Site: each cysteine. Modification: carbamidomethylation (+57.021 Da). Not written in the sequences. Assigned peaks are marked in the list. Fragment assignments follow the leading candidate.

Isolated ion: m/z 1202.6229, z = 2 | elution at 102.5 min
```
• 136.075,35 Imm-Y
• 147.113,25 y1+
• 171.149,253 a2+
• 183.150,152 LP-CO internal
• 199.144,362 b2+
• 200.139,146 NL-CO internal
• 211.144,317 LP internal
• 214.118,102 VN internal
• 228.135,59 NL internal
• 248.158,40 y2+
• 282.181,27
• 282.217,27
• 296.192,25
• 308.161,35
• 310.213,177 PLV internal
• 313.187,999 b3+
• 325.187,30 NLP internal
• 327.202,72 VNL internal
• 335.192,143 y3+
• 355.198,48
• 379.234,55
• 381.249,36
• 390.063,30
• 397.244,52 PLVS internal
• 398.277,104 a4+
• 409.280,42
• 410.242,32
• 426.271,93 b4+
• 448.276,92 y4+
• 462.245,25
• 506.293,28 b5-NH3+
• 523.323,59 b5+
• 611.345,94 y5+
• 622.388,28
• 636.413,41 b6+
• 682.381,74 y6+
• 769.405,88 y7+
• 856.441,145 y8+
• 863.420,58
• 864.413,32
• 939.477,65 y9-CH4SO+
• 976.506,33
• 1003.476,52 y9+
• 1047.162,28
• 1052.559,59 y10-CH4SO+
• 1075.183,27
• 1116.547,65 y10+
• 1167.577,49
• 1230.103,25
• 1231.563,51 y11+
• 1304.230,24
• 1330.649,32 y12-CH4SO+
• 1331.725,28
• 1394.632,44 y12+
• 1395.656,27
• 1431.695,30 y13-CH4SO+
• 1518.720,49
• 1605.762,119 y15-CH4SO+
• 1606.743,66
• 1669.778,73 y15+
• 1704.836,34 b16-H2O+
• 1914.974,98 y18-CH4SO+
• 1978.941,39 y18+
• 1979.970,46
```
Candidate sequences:
1) VVNLPLVSSTYDLM[Oxidation]SSAYLSTK	99%
Modified residues: oxidation on M14
Monoisotopic mass: 2403.2243 Da
Precursor mass error: +2.9 ppm
Intensity explained: 83%
Taxon: Homo sapiens

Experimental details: Source organism: Homo sapiens. Cleavage enzyme: trypsin. Tandem mass spectra were obtained by HCD.